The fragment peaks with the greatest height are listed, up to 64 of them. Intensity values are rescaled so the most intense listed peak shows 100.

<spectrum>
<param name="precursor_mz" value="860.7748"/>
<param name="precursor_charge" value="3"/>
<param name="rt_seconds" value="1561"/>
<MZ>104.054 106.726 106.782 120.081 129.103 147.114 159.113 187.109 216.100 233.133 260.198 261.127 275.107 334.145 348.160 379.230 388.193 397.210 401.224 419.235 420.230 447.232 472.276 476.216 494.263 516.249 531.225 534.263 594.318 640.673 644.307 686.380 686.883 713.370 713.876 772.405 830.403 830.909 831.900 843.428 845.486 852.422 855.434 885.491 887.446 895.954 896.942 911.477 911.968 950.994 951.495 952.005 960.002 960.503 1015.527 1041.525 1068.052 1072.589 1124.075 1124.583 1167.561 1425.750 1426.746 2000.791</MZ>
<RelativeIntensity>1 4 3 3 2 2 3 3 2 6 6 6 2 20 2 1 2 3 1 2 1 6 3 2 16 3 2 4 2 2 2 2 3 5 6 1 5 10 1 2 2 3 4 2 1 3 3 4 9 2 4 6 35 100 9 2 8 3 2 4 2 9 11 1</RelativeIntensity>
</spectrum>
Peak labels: immonium M 104.05; y1-18 129.10; y1 147.11; a2 159.11; b2 187.11; y2 260.20; b3 334.15; internal M[Oxidation]LS 348.16; internal PLAD 397.21; a4 419.24; b4 447.23; y4 472.28; internal PPLAD 494.26; b5-18 516.25; b5 534.26; b6-18 644.31; y12(2+) 713.37; y12(2+) isotope 713.88; y7 885.49; y16(2+) 911.48; y17-18(2+) 950.99; b9-18 951.50; y17(2+) 960.00; y18-17(2+) 1015.53; y9-18 1124.58; y12 1425.75; y12 isotope 1426.75
Sequence: SVM[Oxidation]LSQPPLADPVSQERQEPDLK
Assignment confidence: 0.99
Modifications: oxidation on M3; Elemental formula: C110H182N30O39S; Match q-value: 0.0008; Source protein: Methyl-viologen-reducing hydrogenase, delta subunit (SAMN02745219_00995, A0A1M6DTN6); Observed mass: 2579.303 Da; Order not fixed by the main ion series: S1-V2, P8-D11, P12-E16, R17-E19, P20-D21

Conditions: Sample: Desulfofundulus sp. TPOSR. The peptides result from digestion with trypsin. The instrument in this experiment was Orbitrap Exploris 480; ions were fragmented by HCD.